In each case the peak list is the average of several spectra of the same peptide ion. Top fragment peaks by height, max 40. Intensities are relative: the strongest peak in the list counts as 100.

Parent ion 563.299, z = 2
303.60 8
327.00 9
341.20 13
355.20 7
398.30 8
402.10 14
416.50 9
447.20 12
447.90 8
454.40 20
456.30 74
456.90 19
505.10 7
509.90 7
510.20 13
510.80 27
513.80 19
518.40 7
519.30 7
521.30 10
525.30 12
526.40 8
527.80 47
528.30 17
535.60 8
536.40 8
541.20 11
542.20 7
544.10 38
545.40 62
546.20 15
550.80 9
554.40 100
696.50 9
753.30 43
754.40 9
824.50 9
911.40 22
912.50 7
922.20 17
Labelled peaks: 341.20 [y3 +HGK] | 454.40 [y4 +I] | 696.50 [y6 +EI] | 753.30 [y7 +G] | 824.50 [y8 +A] | 911.40 [y9 +S] | 456.30 [y9^2] | 513.80 [y10^2 +D] | 355.20 [b4-18] | 541.20 [b6-18] | 554.40 [parent-18^2] | 754.40 [y7 13C] | 912.50 [y9 13C]
Proposed peptide: VDSAGEIIHGK
Match confidence: 99%
Competing matches: none
Molecular formula: C48H80N14O17
Matched intensity: 46%
Order taken from the database: E6-I7, H9-K11

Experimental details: The sample was taken from Schizosaccharomyces pombe. Fragmentation type: CID. Low-resolution MS/MS; allow 0.5 m/z on fragment masses.